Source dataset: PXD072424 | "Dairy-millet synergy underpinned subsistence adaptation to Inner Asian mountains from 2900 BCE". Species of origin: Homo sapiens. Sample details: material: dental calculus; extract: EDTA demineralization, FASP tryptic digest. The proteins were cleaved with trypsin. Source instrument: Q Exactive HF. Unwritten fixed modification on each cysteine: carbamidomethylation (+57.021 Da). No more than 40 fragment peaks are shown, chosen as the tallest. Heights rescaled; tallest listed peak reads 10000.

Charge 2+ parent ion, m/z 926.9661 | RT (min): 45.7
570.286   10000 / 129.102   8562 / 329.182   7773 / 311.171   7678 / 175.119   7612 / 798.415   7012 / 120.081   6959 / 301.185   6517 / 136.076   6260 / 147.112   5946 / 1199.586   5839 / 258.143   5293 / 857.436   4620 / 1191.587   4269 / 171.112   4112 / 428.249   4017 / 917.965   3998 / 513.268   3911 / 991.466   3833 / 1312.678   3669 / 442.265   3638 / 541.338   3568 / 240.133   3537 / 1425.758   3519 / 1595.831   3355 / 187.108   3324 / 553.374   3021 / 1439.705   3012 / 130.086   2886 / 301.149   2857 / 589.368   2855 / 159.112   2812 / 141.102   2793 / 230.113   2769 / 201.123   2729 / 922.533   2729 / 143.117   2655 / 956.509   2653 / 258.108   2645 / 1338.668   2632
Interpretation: QEPSQ(+0.98)GTTTYAVTSILR
Match confidence: 45%
Runners-up: something unlisted, probability 55%
Ion assignments:
m/z 175.119: y1+
m/z 798.415: y15++
m/z 136.076: immonium Y
m/z 917.965: parent-H2O++
m/z 1595.831: y15+
m/z 589.368: y5+
m/z 230.113: a2+
m/z 922.533: y8+
m/z 258.108: b2+